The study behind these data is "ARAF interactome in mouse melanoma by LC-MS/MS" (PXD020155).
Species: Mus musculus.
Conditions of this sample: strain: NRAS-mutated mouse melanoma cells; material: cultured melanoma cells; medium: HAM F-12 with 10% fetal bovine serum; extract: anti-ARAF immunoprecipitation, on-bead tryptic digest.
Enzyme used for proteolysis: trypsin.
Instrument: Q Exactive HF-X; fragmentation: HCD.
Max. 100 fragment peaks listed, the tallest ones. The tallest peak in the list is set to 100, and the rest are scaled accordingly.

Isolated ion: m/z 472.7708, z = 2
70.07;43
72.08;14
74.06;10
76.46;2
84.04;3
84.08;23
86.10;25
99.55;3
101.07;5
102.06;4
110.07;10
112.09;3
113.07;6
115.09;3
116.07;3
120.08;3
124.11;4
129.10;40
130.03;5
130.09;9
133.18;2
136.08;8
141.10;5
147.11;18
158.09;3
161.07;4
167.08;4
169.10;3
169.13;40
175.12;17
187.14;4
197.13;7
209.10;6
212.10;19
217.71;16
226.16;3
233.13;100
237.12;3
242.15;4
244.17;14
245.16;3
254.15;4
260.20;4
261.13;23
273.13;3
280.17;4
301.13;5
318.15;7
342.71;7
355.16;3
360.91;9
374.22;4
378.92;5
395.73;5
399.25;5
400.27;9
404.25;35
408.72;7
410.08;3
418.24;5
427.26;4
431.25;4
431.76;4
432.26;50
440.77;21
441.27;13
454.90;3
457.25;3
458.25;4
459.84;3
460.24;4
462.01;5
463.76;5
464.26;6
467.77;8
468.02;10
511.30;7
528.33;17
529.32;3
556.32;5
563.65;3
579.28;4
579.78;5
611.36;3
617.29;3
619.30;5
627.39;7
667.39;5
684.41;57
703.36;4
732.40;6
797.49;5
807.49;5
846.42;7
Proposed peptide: M(+15.99)LGVQRPK [99%]
Formula: C40H73N13O11S
Calculated mass: 943.5273 Da
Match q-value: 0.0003
Source protein: Myb-binding protein 1A (Mybbp1a, Q7TPV4)
Residues: 1142-1149
Protein's organism: Mus musculus
Residues whose order the peaks leave open: none
Peak identities:
imm P	70.07
imm V	72.08
imm Q-NH3	84.04
imm K-NH3	84.08
imm L/I	86.10
imm Q	101.07
imm R-NH3	112.09
y1-H2O	129.10
y1-NH3	130.09
y1	147.11
b2-CH4SO	197.13
y2-H2O	226.16
a2	233.13
y2	244.17
b3-CH4SO	254.15
b2	261.13
b3	318.15
y6²⁺	342.71
y7²⁺	399.25
y3	400.27
parent-CH4SO²⁺	440.77
parent-H2O²⁺	463.76
parent-NH3²⁺	464.26
y4-NH3	511.30
y4	528.33
y5	627.39
y6-NH3	667.39
y6	684.41
y7	797.49